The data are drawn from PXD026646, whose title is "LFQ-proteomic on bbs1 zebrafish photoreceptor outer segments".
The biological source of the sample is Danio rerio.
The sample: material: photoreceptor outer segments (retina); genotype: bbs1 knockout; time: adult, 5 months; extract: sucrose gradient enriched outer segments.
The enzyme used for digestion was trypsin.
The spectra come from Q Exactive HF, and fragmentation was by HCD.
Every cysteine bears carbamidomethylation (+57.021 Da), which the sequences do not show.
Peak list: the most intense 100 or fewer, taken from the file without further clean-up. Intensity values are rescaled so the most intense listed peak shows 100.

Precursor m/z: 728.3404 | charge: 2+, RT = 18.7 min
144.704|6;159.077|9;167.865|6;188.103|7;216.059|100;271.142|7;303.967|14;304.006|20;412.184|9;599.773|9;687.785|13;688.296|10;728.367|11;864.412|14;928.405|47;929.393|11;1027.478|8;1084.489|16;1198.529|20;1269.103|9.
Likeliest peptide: SAVNGVSM[Oxidation]STNGTSK
Confidence: 90%
Chemical formula: C56H98N18O25S; Share of listed intensity explained: 40%; Backbone bonds with an ion: 5 of 14; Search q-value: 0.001; Organism: Danio rerio; Observed mass: 1454.666 Da; Residues whose order the peaks leave open: S1-A2, S7-K15
Assigned peaks: 159.077 b2, 271.142 int(VNG), 412.184 b5-17, 599.773 y12^2, 864.412 y9-64, 928.405 y9, 1027.478 y10, 1084.489 y11, 1198.529 y12